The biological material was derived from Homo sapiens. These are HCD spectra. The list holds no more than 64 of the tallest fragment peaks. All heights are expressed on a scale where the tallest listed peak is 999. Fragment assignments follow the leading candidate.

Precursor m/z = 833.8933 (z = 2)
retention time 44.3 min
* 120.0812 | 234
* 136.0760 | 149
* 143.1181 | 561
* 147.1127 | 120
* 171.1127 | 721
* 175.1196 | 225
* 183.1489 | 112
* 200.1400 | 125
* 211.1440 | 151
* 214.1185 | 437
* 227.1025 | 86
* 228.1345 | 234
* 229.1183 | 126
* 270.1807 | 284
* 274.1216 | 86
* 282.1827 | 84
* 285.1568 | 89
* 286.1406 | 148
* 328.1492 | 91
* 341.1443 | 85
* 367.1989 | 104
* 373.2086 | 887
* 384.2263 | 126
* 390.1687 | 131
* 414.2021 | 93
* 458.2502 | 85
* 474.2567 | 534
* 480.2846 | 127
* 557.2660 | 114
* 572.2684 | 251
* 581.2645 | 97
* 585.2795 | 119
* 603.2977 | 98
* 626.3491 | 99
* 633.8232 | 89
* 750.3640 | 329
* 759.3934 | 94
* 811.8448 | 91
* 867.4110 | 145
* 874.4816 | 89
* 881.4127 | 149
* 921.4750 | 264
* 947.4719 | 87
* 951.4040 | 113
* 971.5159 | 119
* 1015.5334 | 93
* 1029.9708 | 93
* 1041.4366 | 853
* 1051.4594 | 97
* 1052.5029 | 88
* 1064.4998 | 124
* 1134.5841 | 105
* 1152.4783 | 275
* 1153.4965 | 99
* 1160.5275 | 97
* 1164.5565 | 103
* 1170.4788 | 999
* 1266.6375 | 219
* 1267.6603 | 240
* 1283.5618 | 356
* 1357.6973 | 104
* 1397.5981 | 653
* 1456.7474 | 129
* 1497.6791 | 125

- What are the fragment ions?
  147.1127 [y1], 373.2086 [y3], 474.2567 [y4], 603.2977 [y5], 750.3640 [y6], 881.4127 [y7], 1041.4366 [y8], 1170.4788 [y9], 1283.5618 [y10], 1397.5981 [y11], 171.1127 [b2], 270.1807 [b3], 384.2263 [b4], 626.3491 [b6], 1064.4998 [b9], 1152.4783 [y9-H2O], 367.1989 [b4-NH3], 480.2846 [b5-NH3], 143.1181 [a2], 200.1400 [int NL-CO], 214.1185 [int VN], 227.1025 [int PE], 228.1345 [int NL], 328.1492 [int ETP], 120.0812 [imm. F]

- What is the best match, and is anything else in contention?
  1) GIVNLEC(+57.02)MFETPEK, probability 99%

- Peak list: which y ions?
  y1, y3, y4, y5, y6, y7, y8, y9, y10 and y11.

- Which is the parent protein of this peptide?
  Serine/threonine-protein kinase D2 (PRKD2, Q9BZL6), residues 609 to 622.